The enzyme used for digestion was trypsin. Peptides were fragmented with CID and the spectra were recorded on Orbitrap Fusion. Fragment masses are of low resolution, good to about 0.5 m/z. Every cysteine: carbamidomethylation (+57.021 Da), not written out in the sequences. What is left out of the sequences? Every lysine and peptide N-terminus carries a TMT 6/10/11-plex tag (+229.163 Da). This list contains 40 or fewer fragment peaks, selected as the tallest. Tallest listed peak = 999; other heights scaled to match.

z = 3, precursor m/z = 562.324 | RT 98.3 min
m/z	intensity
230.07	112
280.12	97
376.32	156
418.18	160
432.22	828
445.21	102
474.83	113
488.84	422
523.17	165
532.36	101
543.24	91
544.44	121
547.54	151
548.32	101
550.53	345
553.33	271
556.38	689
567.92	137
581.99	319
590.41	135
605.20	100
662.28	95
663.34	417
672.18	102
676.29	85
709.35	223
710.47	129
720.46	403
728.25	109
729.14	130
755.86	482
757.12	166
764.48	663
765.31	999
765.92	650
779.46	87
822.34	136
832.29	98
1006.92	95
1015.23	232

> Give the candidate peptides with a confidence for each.
KFEIWYNAR
Est. probability: 0.99
Alternative assignments: none

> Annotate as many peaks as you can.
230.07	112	?
280.12	97	?
376.32	156	?
418.18	160	?
432.22	828	b3++
445.21	102	?
474.83	113	?
488.84	422	b4++
523.17	165	y4
532.36	101	?
543.24	91	?
544.44	121	?
547.54	151	?
548.32	101	?
550.53	345	?
553.33	271	?
556.38	689	p-H2O+++
567.92	137	?
581.99	319	b5++
590.41	135	?
605.20	100	?
662.28	95	?
663.34	417	b6++
672.18	102	?
676.29	85	?
709.35	223	y5
710.47	129	y5 M+1
720.46	403	b7++
728.25	109	?
729.14	130	?
755.86	482	b8++
757.12	166	?
764.48	663	?
765.31	999	?
765.92	650	?
779.46	87	?
822.34	136	y6
832.29	98	?
1006.92	95	?
1015.23	232	?